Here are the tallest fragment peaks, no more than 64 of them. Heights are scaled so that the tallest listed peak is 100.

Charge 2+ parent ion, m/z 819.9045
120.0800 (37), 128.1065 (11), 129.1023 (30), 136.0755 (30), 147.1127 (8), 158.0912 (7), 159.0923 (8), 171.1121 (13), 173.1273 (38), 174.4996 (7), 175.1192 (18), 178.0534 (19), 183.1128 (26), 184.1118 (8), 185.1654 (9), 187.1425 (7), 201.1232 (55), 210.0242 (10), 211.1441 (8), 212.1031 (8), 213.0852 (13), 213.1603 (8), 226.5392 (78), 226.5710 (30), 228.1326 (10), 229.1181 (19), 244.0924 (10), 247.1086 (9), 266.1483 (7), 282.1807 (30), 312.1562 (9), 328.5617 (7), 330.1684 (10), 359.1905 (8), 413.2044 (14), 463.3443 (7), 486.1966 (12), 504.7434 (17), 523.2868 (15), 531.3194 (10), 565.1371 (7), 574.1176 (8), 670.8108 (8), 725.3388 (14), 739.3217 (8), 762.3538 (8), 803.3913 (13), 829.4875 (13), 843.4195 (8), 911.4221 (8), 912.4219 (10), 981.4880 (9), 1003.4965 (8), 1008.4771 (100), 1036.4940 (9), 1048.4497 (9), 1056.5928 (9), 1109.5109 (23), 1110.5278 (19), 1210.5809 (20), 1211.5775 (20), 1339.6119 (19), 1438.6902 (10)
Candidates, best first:
* VTVETTPWSDFQTK (confident)
PTMs: none
Elemental formula: C74H111N17O25
Bond coverage: 9 of 13
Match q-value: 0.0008
Measured neutral mass: 1637.794 Da
Residues whose order the peaks leave open: V1-T2, S9-D10, F11-T13
Peak labels: {"1008.4771": "y8+", "201.1232": "b2+", "173.1273": "a2+", "120.0800": "imm(F)", "282.1807": "b3-H2O+", "129.1023": "y1-H2O+", "183.1128": "b2-H2O+", "1109.5109": "y9+", "1211.5775": "y10+ isotope", "1210.5809": "y10+", "229.1181": "internal VE", "1339.6119": "y11+", "504.7434": "y8++", "523.2868": "y4+", "725.3388": "y6+", "486.1966": "internal PWSD", "1438.6902": "y12+", "330.1684": "internal TVE", "312.1562": "internal TVE-H2O", "147.1127": "y1+", "359.1905": "y3-NH3+", "159.0923": "imm(W)", "911.4221": "y7+"}

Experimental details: Sample details: material: tomb wall material. Digestion was done with trypsin. Instrument: Orbitrap Exploris 480.